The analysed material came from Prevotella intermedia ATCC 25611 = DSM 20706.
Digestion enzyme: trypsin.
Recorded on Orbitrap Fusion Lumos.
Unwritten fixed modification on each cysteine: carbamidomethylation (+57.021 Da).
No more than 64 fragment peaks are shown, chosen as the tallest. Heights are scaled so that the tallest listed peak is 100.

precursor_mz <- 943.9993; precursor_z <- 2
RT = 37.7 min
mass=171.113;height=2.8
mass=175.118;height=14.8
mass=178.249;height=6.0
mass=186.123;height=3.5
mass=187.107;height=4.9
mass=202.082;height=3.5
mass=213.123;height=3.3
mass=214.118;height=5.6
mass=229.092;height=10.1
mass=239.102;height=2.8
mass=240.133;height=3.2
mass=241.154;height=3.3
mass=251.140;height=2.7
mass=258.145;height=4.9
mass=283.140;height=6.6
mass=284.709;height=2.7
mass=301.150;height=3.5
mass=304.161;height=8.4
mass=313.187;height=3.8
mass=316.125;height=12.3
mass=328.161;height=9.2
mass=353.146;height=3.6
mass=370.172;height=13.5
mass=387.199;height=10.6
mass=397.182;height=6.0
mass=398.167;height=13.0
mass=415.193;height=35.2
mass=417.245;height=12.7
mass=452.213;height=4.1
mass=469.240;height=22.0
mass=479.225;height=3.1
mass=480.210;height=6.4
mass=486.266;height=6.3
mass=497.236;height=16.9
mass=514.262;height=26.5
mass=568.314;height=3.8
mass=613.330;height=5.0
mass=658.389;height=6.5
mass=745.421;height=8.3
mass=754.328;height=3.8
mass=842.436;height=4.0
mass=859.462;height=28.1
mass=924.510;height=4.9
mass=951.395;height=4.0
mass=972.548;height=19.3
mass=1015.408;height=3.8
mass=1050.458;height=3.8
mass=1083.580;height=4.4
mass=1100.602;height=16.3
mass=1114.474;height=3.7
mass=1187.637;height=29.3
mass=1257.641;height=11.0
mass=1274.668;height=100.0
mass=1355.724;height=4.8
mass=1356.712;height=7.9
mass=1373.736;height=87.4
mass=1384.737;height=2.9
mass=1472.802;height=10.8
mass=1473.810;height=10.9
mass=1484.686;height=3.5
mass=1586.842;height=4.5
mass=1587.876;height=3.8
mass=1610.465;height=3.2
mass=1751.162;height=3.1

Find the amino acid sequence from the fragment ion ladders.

The neutral mass is 1885.984 Da for the 2+ precursor at m/z 943.9993.

The y series goes from the C-terminus, and its starting value is water plus a proton (19.018):
y1 175.118: +156.100 = R
y2 304.161: +129.043 = E
y3 417.245: +113.084 = L/I
y5 658.389: +241.144 = possibly L/I + Q (order not shown)
y6 745.421: +87.032 = S
y7 859.462: +114.041 = N
y8 972.548: +113.086 = L/I
y9 1100.602: +128.054 = Q
y10 1187.637: +87.035 = S
y11 1274.668: +87.031 = S
y12 1373.736: +99.068 = V
y13 1472.802: +99.066 = V
y14 1586.842: +114.040 = N
Delta (MH+ - last y): 300.15 = a stretch that the mass alone does not identify

b series, reading in from the N-terminus, initial value a proton (1.007):
b2 187.107: +186.100 = possibly S + V (order not shown)
b3 301.150: +114.043 = N
b4 415.193: +114.043 = N
b5 514.262: +99.069 = V
b6 613.330: +99.068 = V

What the steps support is [186.100 Da]NNVVSSQLNS[241.144 Da]LER; they leave the rest open. Leu and Ile weigh the same, so both are written L.

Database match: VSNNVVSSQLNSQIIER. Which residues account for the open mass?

VS accounts for the 186.100 gap (calc. 186.100).
QI accounts for the 241.144 gap (calc. 241.143).
Its calculated mass is 1885.986 Da, and the precursor gives 1885.984.

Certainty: 0.99
Marked peaks: y1 = 175.12, y2 = 304.16, y3 = 417.25, y5 = 658.39, y6 = 745.42, y7 = 859.46, y8 = 972.55, y9 = 1100.60, y10 = 1187.64, y11 = 1274.67, y12 = 1373.74, y13 = 1472.80, y14 = 1586.84, b2 = 187.11, b3 = 301.15, b4 = 415.19, b5 = 514.26, b6 = 613.33, y7-NH3 = 842.44, y9-NH3 = 1083.58, y11-NH3 = 1257.64, y12-H2O = 1355.72, y12-NH3 = 1356.71, b3-H2O = 283.14, b4-H2O = 397.18, b4-NH3 = 398.17, b5-NH3 = 497.24, a4 = 387.20, a5 = 486.27, NV-CO internal = 186.12, SN internal = 202.08, NV internal = 214.12, NN internal = 229.09, NVV internal = 313.19, SNN internal = 316.13, NNV internal = 328.16, y13 M+1 = 1473.81